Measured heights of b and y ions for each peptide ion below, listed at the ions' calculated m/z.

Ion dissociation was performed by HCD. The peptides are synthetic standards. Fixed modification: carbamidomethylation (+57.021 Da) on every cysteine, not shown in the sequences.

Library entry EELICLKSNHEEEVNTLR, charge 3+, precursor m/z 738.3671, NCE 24
(175.119,7) = y1 / (259.092,38) = b2 / (372.177,31) = b3 / (485.261,7) = b4 / (503.294,8) = y4
(563.778,8) = y9^2 / (602.362,8) = y5 / (612.806,8) = b10^2 / (620.799,5) = y10^2 / (645.291,4) = b5
(664.315,20) = y11^2 / (677.327,17) = b11^2 / (728.363,26) = y12^2 / (731.405,15) = y6 / (741.848,9) = b12^2
(758.375,5) = b6 / (784.905,27) = y13^2 / (806.370,5) = b13^2 / (855.904,4) = b14^2 / (860.447,27) = y7
(864.920,100) = y14^2 / (912.925,4) = b15^2 / (921.462,49) = y15^2 / (973.502,2) = b8 / (978.004,35) = y16^2
(989.490,17) = y8 / (1087.545,3) = b9 / (1224.604,2) = b10 / (1327.624,4) = y11

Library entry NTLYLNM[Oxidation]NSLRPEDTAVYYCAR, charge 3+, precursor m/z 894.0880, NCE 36
(175.119,44) = y1 / (216.098,100) = b2 / (246.156,50) = y2 / (329.182,60) = b3 / (406.187,15) = y3
(569.250,25) = y4 / (732.313,35) = y5 / (750.849,16) = y12^2 / (831.382,19) = y6 / (902.419,15) = y7
(907.928,31) = y15^2 / (1003.467,88) = y8 / (1038.467,29) = y17^2 / (1095.009,19) = y18^2 / (1176.541,19) = y19^2
(1344.589,84) = y11

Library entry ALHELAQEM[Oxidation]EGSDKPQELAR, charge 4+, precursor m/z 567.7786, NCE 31
(175.119,10) = y1 / (185.128,8) = b2 / (226.119,9) = b4^2 / (246.156,3) = y2 / (322.187,4) = b3
(357.201,9) = y6^2 / (359.240,4) = y3 / (421.248,9) = y7^2 / (446.730,9) = b8^2 / (451.230,10) = b4
(459.554,9) = y12^3 / (478.762,6) = y8^2 / (488.283,4) = y4 / (522.278,26) = y9^2 / (550.788,100) = y10^2
(564.314,9) = b5 / (615.310,70) = y11^2 / (635.351,18) = b6 / (688.827,28) = y12^2 / (713.394,55) = y6
(763.410,15) = b7 / (892.452,22) = b8

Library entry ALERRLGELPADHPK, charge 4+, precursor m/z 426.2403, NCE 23
(147.113,1) = y1 / (185.128,1) = b2 / (191.116,7) = y3^2 / (244.166,12) = y2 / (248.629,1) = y4^2
(309.179,2) = b8^3 / (313.690,1) = b5^2 / (314.171,1) = b3 / (332.674,31) = y6^2 / (346.873,1) = b9^3
(379.224,2) = b10^3 / (381.224,4) = y3 / (389.216,1) = y7^2 / (398.743,1) = b7^2 / (402.903,1) = b11^3
(463.264,65) = b8^2 / (463.597,5) = y12^3 / (486.932,9) = b13^3 / (496.251,16) = y4 / (519.283,1) = b14^3
(519.806,100) = b9^2 / (567.289,18) = y5 / (603.851,3) = b11^2 / (661.365,13) = b12^2 / (664.341,9) = y6
(729.894,1) = b13^2

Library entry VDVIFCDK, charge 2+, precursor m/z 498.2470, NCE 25
(147.113,2) = y1 / (215.103,66) = b2 / (262.140,4) = y2 / (314.171,46) = b3 / (341.665,1) = y5^2
(391.199,11) = y6^2 / (422.170,15) = y3 / (427.255,7) = b4 / (448.713,1) = y7^2 / (569.239,100) = y4
(574.324,1) = b5 / (682.323,91) = y5 / (734.354,1) = b6 / (781.391,90) = y6 / (896.418,56) = y7

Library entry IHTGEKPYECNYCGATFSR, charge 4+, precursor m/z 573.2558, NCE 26
(175.119,3) = y1 / (251.150,15) = b2 / (262.151,5) = y2 / (399.682,11) = y7^2 / (409.219,23) = y3
(498.222,4) = b12^3 / (510.267,52) = y4 / (528.261,7) = b9^2 / (538.262,5) = b5 / (581.304,13) = y5
(608.277,15) = b10^2 / (638.326,100) = y6 / (665.298,81) = b11^2 / (746.830,27) = b12^2 / (798.356,23) = y7
(855.356,17) = b14^2

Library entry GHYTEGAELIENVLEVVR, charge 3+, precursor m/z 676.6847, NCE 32
(175.119,21) = y1 / (195.088,10) = b2 / (274.187,11) = y2 / (358.151,8) = b3 / (358.654,4) = b7^2
(373.256,18) = y3 / (423.175,9) = b8^2 / (459.199,4) = b4 / (479.717,11) = b9^2 / (502.298,44) = y4
(536.259,6) = b10^2 / (588.241,8) = b5 / (600.780,4) = b11^2 / (615.382,100) = y5 / (645.263,5) = b6
(657.802,3) = b12^2 / (707.336,6) = b13^2 / (714.451,22) = y6 / (716.300,20) = b7 / (828.494,56) = y7
(845.342,79) = b8 / (957.536,69) = y8 / (958.427,54) = b9 / (1070.620,18) = y9 / (1071.510,10) = b10
(1183.704,2) = y10 / (1200.553,6) = b11 / (1314.596,5) = b12 / (1413.664,1) = b13

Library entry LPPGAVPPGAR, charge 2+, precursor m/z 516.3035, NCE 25
(175.119,1) = y1 / (211.144,32) = b2 / (308.197,1) = b3 / (365.218,1) = b4 / (400.230,1) = y4
(411.235,23) = y9^2 / (436.255,2) = b5 / (459.761,100) = y10^2 / (497.283,15) = y5 / (535.324,7) = b6
(596.352,4) = y6 / (667.389,2) = y7 / (724.410,5) = y8 / (821.463,83) = y9 / (918.516,1) = y10